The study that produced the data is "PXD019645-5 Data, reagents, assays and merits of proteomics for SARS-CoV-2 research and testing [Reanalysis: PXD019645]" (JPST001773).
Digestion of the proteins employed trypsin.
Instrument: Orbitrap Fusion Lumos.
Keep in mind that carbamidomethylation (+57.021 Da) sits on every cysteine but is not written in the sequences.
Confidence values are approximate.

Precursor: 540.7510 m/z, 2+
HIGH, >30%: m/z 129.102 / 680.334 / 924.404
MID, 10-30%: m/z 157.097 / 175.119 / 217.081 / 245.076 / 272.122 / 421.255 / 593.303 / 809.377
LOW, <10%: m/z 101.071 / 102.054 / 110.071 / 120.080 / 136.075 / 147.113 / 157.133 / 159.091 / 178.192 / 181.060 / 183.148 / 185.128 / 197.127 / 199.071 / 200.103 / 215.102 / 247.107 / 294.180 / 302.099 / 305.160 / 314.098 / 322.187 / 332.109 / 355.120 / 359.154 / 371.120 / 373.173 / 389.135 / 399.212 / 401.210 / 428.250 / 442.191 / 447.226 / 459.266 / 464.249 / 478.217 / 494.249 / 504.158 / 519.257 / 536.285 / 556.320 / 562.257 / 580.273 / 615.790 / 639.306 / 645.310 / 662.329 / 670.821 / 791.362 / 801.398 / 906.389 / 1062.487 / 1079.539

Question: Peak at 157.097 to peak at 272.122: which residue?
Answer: Observed difference: 115.025. Matching residue: aspartate (D). Residue mass: 115.027.

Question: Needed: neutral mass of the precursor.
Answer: 1079.487 Da, the result of (m/z minus 1.00728) times 2.

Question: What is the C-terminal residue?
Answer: The residue is arginine (R).

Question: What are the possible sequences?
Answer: GVDESGDVFR (prob. 0.99)

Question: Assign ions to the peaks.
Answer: 175.12 y1, 322.19 y2, 421.26 y3, 536.29 y4, 593.30 y5, 680.33 y6, 809.38 y7, 924.40 y8, 157.10 b2, 272.12 b3, 906.39 b9, 305.16 y2-NH3, 519.26 y4-NH3, 662.33 y6-H2O, 791.36 y7-H2O, 129.10 a2, 199.07 internal-ES-H2O, 215.10 internal-VD, 217.08 internal-ES, 245.08 internal-DE, 314.10 internal-DES-H2O, 332.11 internal-DES, 359.15 internal-SGDV, 102.05 Imm-E, 120.08 Imm-F

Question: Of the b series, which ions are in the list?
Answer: b2, b3 and b9.

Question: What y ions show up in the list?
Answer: y1, y2, y3, y4, y5, y6, y7 and y8.

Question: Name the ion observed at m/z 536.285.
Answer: The m/z 536.285 peak is y4, meaning the last 4 residues (DVFR), charge 1+.

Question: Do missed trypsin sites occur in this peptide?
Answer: Missed sites: 0.